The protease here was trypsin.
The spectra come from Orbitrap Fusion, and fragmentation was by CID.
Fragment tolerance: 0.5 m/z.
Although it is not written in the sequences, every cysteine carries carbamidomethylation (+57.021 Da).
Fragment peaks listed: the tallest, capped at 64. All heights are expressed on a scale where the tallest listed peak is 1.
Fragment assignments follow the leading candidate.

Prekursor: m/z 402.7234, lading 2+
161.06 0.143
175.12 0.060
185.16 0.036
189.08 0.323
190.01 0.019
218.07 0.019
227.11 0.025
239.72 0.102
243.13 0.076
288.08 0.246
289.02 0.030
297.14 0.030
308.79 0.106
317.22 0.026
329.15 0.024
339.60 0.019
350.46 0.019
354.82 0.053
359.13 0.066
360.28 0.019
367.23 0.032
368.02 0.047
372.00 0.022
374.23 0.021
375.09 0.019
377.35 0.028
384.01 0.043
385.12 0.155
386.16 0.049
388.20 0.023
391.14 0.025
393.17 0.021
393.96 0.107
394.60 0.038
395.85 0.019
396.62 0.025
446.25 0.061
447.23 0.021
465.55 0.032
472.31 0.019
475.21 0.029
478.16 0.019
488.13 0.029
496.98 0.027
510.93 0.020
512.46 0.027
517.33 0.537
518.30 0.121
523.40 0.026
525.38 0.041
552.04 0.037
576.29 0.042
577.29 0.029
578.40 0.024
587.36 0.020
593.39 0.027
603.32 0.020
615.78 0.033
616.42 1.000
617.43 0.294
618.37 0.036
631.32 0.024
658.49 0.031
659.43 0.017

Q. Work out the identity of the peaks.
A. 317.22 y3+ | 446.25 y4+ | 517.33 y5+ | 616.42 y6+ | 308.79 y6++ | 189.08 b2+ | 288.08 b3+ | 359.13 b4+ | 488.13 b5+ | 587.36 b6+ | 161.06 a2+ | 393.96 precursor-H2O++ | 360.28 b4+ 13C | 447.23 y4+ 13C | 518.30 y5+ 13C | 617.43 y6+ 13C

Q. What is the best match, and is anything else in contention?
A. GMVAEVAK [very high]